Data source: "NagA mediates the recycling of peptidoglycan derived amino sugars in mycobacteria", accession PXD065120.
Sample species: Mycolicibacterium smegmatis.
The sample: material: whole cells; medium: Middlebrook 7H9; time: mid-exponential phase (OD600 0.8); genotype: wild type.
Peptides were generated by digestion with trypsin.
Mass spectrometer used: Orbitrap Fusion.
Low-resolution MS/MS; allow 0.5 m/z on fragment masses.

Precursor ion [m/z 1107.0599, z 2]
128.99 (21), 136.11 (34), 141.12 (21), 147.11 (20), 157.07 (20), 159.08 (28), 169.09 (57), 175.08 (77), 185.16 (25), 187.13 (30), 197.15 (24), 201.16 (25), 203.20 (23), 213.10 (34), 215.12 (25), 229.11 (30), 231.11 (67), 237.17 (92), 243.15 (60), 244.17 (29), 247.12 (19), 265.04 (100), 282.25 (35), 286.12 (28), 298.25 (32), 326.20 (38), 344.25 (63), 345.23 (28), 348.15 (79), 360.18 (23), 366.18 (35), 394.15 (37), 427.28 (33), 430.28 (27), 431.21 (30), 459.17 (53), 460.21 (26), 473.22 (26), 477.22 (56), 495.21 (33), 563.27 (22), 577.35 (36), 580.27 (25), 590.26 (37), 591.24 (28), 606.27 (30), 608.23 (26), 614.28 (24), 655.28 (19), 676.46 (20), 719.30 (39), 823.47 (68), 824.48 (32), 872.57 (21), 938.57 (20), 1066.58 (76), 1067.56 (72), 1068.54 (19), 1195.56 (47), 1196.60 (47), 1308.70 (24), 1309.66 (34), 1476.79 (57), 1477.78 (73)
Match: TYTELEPALEGADFVFAAIR - very strong
Modified residues: none | Calculated monoisotopic mass: 2212.1052 Da | Precursor mass error: +0.0 ppm | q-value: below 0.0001 | Protein match: Glucosidase (MSMEG_0502, A0QPS6) | Position in protein: 64-83 | Organism: Mycolicibacterium smegmatis | Order not shown by the fragments: T1-Y2, P7-A8, G11-A12, A17-I19
Fragment annotation:
* 175.08 = y(1)
* 430.28 = y(4)
* 577.35 = y(5)
* 676.46 = y(6)
* 823.47 = y(7)
* 938.57 = y(8)
* 1066.58 = y(10)
* 1195.56 = y(11)
* 1308.70 = y(12)
* 1476.79 = y(14)
* 265.04 = b(2)
* 366.18 = b(3)
* 495.21 = b(4)
* 608.23 = b(5)
* 157.07 = y(1)-H2O
* 247.12 = b(2)-H2O
* 348.15 = b(3)-H2O
* 477.22 = b(4)-H2O
* 590.26 = b(5)-H2O
* 719.30 = b(6)-H2O
* 237.17 = a(2)
* 580.27 = a(5)
* 136.11 = imm Y
* 824.48 = y(7) 13C